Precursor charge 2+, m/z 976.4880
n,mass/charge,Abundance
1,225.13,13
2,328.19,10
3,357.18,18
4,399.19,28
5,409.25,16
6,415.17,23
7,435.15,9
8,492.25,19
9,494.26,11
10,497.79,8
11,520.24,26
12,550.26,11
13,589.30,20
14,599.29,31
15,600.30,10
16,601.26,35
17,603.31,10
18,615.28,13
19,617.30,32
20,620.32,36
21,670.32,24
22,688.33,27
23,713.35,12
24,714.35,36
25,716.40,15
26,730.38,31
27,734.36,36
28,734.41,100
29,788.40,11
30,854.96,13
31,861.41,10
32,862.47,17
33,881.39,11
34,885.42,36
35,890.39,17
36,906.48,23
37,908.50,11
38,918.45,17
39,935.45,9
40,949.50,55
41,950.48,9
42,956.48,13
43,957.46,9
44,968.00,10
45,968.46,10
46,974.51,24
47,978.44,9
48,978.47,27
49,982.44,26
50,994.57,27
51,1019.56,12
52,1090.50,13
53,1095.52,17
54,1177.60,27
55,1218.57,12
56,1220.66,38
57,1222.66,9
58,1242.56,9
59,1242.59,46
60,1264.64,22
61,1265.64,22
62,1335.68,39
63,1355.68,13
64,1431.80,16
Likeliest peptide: ELC(pam)SLASDLSQPDLVYK
Estimated probability: 0.99
Alternatives: none in contention
PTMs: propionamide on C3; Elemental formula: C85H138N20O30S; Precursor error: +0.3 ppm; Intensity explained: 37%; From protein: Proteasome adapter and scaffold protein ECM29 (ECPAS, Q5VYK3); Protein positions: 1068-1084; Species: Homo sapiens; Residues the ladder does not order: E1-L5, P12-L14, V15-K17
Interpreted peaks:
409.25 y3
734.41 y6
862.47 y7
949.50 y8
1177.60 y10
1264.64 y11
1335.68 y12
617.30 b5
688.33 b6
890.39 b8
1090.50 b10
1218.57 b11
716.40 y6-H2O
599.29 b5-H2O
670.32 b6-H2O
589.30 a5
328.19 DLV internal
1265.64 y11 isotope
Another precursor seems to contribute: LENYPIPEPGPNEVLLR/2 at m/z 975.52, with b3 357.18, b4 520.24, b6 730.38, y9 994.57, y11 1220.66

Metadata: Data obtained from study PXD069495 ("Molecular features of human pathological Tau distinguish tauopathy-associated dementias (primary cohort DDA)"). The sample was obtained from Homo sapiens. Proteolytic enzyme: trypsin. The instrument used was timsTOF Pro.